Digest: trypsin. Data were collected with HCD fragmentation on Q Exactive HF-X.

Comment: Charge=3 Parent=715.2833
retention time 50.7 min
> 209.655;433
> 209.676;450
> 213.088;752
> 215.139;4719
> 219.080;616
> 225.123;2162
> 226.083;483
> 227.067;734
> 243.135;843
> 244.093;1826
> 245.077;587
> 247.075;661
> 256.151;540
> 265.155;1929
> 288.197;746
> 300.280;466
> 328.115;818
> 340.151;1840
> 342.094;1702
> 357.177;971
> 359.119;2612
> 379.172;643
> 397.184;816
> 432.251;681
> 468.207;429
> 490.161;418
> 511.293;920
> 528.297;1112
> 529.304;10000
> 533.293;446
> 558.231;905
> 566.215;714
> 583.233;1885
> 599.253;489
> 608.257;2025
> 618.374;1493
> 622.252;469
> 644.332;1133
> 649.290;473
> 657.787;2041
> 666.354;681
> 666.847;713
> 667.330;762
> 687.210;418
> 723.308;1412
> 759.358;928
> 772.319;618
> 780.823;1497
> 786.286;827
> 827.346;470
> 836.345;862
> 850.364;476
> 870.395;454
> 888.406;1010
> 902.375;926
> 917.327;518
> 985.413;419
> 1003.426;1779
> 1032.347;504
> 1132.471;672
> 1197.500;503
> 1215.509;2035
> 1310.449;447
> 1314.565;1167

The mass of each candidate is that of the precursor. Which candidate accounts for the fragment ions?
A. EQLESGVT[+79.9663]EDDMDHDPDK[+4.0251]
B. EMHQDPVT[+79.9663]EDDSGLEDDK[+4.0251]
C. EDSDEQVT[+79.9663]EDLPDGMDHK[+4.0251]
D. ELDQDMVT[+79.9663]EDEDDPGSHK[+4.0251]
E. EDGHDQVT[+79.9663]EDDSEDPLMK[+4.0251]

ELDQDMVT[+79.9663]EDEDDPGSHK[+4.0251], option D. Matching the b and y ions to the spectrum gives 0 for A, 0 for B, 2 for C, 10 for D and 1 for E.

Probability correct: 0.99
Peak annotations: 288.197 y2, 432.251 y4, 529.304 y5, 265.155 y5^2, 644.332 y6, 759.358 y7, 888.406 y8, 1003.426 y9, 1132.471 y10, 243.135 b2, 511.293 y5-H2O, 256.151 y5-H2O^2, 870.395 y8-H2O, 985.413 y9-H2O, 558.231 y10-NH3^2, 1215.509 y11-H3PO4, 608.257 y11-H3PO4^2, 1314.565 y12-H3PO4, 657.787 y12-H3PO4^2, 723.308 y13-H3PO4^2, 780.823 y14-H3PO4^2, 902.375 y16-H3PO4^2, 225.123 b2-H2O, 340.151 b3-H2O, 468.207 b4-H2O, 583.233 b5-H2O, 215.139 a2, 213.088 internal-DP, 219.080 internal-DM-CO, 227.067 internal-ED-H2O, 244.093 internal-DQ, 245.077 internal-ED, 247.075 internal-DM, 328.115 internal-DDP, 357.177 internal-LDQ, 359.119 internal-DQD, 379.172 internal-PGSH, 490.161 internal-DQDM